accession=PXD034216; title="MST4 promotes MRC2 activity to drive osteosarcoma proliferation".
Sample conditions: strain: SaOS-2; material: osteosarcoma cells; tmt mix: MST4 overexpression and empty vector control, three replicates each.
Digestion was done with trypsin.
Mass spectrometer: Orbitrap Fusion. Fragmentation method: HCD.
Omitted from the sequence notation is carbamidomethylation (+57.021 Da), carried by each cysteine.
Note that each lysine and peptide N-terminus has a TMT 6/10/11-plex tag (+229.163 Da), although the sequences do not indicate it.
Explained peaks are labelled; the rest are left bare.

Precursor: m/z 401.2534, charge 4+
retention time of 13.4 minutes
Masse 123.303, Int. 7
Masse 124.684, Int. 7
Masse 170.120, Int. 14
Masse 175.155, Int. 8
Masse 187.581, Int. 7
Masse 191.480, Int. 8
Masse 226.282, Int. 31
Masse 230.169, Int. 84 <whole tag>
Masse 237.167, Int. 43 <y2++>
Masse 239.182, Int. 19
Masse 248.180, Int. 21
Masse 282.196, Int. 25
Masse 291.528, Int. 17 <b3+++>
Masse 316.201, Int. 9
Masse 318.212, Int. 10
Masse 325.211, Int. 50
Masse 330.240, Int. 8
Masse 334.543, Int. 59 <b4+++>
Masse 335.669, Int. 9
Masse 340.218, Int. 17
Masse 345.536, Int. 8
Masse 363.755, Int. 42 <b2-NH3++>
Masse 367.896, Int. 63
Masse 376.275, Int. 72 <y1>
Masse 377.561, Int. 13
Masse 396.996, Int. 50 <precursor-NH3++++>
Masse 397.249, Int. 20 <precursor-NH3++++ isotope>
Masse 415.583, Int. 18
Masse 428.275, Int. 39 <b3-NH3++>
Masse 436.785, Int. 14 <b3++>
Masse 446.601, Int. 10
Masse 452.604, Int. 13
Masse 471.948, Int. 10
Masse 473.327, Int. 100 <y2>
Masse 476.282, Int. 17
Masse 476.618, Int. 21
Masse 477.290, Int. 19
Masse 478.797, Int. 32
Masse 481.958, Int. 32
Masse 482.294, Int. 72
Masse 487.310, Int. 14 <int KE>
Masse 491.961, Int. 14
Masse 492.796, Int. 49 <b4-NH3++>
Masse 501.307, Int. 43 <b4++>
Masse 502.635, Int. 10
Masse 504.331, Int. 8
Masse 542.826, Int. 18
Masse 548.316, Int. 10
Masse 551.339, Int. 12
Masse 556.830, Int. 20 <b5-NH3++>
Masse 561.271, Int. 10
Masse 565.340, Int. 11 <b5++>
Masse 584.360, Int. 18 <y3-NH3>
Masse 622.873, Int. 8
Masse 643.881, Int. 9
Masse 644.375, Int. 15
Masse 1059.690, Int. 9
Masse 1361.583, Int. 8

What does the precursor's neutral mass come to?
1600.984 Da, which is the difference m/z − 1.00728 multiplied by 4.

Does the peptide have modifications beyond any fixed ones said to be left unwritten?
Negative.

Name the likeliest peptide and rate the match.
RKEEQPK
Reliability: probable

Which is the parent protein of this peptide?
Protein FAM193A (FAM193A, P78312), residues 825 to 831.

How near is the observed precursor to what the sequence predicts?
Against the calculated m/z of 401.2540, the error is -1.5 ppm.